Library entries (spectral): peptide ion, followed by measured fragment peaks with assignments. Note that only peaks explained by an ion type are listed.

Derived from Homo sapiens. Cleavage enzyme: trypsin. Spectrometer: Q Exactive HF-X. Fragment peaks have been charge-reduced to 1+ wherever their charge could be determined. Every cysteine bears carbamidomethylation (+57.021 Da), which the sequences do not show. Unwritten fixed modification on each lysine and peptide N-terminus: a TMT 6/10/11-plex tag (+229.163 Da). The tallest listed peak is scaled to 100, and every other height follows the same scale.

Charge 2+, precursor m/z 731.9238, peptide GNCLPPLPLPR
175.119 16 y1
230.171 100 tag ion
255.146 29 y2-NH3
272.173 12 y2
287.193 6 b1
308.198 10 LPP internal
401.236 6 b2
482.310 8 y4
518.335 7 PPLPL internal
533.272 14 a3
561.267 26 b3
646.354 14 a4
674.351 40 b4
692.448 5 y6
771.405 13 b5
772.475 7 y7-NH3
789.500 26 y7
981.542 10 b7
1462.844 56 prec
How sure: almost certain, 99%

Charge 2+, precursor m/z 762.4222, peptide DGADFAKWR
112.087 1 imm. R-NH3
158.093 1 y1-NH3
175.119 12 y1
230.171 22 tag ion
345.198 12 b1
361.199 3 y2
402.219 2 b2
445.262 3 a3
473.257 3 b3
588.284 19 b4
701.432 2 y3-NH3
718.458 1 y3
735.353 2 b5
753.419 3 prec-H2O(2+)
789.495 2 y4
806.391 3 b6
919.538 3 y5-NH3
936.564 31 y5
1034.567 1 y6-NH3
1051.590 3 y6
1135.654 2 a7
1162.625 2 y8-NH3
1163.648 7 b7
1179.650 32 y8
1321.733 3 a8
1349.728 3 b8
1523.842 100 prec
How sure: almost certain, 99%